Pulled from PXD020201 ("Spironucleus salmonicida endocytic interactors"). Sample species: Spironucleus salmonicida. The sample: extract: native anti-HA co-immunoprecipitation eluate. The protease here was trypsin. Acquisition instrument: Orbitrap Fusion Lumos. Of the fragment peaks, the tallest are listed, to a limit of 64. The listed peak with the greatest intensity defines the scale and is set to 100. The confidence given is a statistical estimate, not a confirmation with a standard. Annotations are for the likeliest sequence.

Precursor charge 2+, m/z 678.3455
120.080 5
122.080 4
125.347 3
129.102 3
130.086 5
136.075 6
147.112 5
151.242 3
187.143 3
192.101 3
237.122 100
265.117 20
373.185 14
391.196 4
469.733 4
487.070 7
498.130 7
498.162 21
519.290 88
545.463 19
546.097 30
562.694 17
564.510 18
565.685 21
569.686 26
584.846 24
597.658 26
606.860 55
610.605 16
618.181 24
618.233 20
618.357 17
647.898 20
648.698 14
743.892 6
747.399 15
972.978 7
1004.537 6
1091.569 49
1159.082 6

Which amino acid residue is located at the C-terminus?
It is lysine (K).

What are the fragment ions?
ion	m/z
imm. F	120.080
y(1)-18	129.102
y(1)-17	130.086
imm. Y	136.075
y(1)	147.112
a(2)	237.122
b(2)	265.117
internal PFQ	373.185
y(4)	519.290
y(5)	618.357
y(6)	747.399
y(9)	1004.537
y(10)	1091.569

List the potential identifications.
TYSGSLEVPFQK 0.99

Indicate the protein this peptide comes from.
Uncharacterized protein (SS50377_11143, V6LWA9), residues 1038 to 1049.

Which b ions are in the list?
b2.

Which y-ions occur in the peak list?
y1, y4, y5, y6, y9 and y10.